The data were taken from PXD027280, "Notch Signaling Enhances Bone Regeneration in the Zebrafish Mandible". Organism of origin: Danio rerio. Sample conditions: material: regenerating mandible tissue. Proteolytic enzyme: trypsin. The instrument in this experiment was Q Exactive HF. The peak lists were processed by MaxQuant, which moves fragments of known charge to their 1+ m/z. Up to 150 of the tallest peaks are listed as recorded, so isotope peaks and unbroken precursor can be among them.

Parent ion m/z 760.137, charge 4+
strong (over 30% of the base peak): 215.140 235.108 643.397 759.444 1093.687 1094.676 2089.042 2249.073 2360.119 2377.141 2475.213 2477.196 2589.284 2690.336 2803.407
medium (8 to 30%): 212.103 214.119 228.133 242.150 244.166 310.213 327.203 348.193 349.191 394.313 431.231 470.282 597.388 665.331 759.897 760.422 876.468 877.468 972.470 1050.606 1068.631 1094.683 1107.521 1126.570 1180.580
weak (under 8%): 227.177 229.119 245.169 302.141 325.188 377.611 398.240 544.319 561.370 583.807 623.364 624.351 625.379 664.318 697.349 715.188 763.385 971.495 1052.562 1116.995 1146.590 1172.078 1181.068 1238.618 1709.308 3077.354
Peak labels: y3+ +AMK (349.191) | y7++ (431.231) | y10++ +FAS (583.807) | y11++ +Y (665.331) | y16++ (971.495) | y17+ +F (2089.042) | y18+ +C[Carbamidomethyl] (2249.073) | y19+ +Q (2377.141) | y20++ +V (1238.618) | y21+ +L (2589.284) | y22+ +T (2690.336) | y23+ +L (2803.407) | b2+ +SF (235.108) | b3+ +L (348.193) | y19-NH3+ (2360.119) | y19-NH3++ (1180.580) | b5-H2O+ (544.319) | LT internal (215.140) | VQ internal (228.133) | QL internal (242.150)
Peptide matches:
1. SFLTLVQC[Carbamidomethyl]FENKQLYFASRLQDAMK - secure
Modifications: carbamidomethylation on C8 | Share of listed intensity explained: 50% | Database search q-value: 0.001 | From protein: Annexin (anxa2a, Q804G9) | Organism: Danio rerio